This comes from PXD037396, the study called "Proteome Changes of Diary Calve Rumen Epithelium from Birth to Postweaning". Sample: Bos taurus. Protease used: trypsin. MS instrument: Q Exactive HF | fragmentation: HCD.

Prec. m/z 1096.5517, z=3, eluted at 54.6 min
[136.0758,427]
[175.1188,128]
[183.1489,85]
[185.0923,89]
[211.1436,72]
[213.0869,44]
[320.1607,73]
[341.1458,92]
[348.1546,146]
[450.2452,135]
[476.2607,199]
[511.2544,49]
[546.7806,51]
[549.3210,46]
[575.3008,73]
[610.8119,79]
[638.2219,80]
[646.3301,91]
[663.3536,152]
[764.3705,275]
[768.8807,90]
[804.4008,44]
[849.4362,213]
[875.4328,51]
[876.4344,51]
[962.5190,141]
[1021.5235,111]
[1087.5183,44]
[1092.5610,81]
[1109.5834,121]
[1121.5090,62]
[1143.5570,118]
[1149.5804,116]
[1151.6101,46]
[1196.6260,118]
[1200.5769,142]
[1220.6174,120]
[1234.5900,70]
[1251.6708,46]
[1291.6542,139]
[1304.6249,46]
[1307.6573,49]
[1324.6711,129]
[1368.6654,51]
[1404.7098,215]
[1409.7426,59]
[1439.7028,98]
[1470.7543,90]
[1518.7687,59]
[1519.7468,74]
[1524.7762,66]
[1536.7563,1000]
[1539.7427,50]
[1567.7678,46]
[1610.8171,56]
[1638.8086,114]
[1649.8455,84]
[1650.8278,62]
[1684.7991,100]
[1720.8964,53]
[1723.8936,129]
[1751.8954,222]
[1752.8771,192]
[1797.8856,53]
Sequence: (+42.01)-AAYPYRPGPGAGPAAGAALPDQSFLWNVFQR (confident, 99%)
Modified residues: acetylation on the N-terminus; Chemical formula: C153H219N41O41; Calculated monoisotopic mass: 3286.6312 Da; Error: +0.6 ppm; Bonds covered: 19 of 30; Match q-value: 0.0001; Stretches of unproven order: A1-A2, P4-R6, P7-A11, P13-A14, G16-A17, P20-D21, F29-Q30
Annotation:
- immonium Y, 136.0758
- y1, 175.1188
- LP-28 internal, 183.1489
- b2, 185.0923
- LP internal, 211.1436
- PD internal, 213.0869
- a3, 320.1607
- PDQ internal, 341.1458
- b3, 348.1546
- y3, 450.2452
- y8-17^2+, 546.7806
- y4, 549.3210
- y5-17, 646.3301
- y5, 663.3536
- b6, 764.3705
- y12^2+, 768.8807
- y6, 849.4362
- b19^2+, 876.4344
- y7, 962.5190
- y8-17, 1092.5610
- y8, 1109.5834
- b11, 1143.5570
- y9, 1196.6260
- b12, 1200.5769
- b26-17^2+, 1304.6249
- y10-17, 1307.6573
- y10, 1324.6711
- b14, 1368.6654
- b15, 1439.7028
- y28^2+, 1470.7543
- y12-18, 1518.7687
- y12-17, 1519.7468
- y12, 1536.7563
- b17, 1567.7678
- b18, 1638.8086
- y13, 1649.8455
- y14, 1720.8964
- a19, 1723.8936
- b19, 1751.8954